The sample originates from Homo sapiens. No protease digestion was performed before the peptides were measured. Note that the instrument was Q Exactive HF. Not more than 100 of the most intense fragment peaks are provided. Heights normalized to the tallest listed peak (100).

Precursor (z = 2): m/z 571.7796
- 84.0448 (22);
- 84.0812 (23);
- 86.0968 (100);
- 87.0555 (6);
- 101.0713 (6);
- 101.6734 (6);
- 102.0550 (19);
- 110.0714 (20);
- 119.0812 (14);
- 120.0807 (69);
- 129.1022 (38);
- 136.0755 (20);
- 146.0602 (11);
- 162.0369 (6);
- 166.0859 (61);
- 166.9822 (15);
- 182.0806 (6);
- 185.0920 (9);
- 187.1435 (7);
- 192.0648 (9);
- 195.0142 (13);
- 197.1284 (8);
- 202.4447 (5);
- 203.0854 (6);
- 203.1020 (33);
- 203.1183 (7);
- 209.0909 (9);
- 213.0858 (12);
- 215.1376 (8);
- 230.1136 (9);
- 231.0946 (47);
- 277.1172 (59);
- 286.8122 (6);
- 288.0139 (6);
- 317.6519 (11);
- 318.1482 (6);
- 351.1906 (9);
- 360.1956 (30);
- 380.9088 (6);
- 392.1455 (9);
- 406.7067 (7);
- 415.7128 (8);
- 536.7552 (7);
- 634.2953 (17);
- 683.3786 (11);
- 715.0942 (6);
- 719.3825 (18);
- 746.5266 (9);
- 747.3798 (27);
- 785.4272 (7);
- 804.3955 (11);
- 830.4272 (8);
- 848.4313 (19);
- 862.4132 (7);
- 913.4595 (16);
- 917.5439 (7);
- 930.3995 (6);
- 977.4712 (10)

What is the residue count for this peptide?
9 residues.

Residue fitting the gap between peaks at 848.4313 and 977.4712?
The difference is 129.0399, which corresponds to glutamate (E), residue mass 129.0426.

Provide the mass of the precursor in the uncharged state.
M = (m/z − 1.00728) × 2 = 1141.545 Da.

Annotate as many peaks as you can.
y1 = 166.0859; b2 = 230.1136; b5 = 634.2953; b5++ = 317.6519; b6 = 747.3798; b7 = 848.4313; b8 = 977.4712; y2-H2O = 277.1172; b2-NH3 = 213.0858; b6-CH4SO = 683.3786; b7-H2O++ = 415.7128; a6 = 719.3825; internal TI-CO = 187.1435; internal TI-H2O = 197.1284; internal TE-CO = 203.1020; internal TI = 215.1376; internal TE = 231.0946; Imm-E-H2O = 84.0448; Imm-L/I = 86.0968; Imm-Q = 101.0713; Imm-E = 102.0550; Imm-F = 120.0807; b5++ isotope = 318.1482

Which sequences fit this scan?
  TQRM[Oxidation]TITEF (very strong, 99%)

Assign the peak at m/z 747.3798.
The peak at m/z 747.3798 is the ion b6, which here means the first 6 residues (TQRMTI), charge 1+.

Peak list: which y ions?
y1.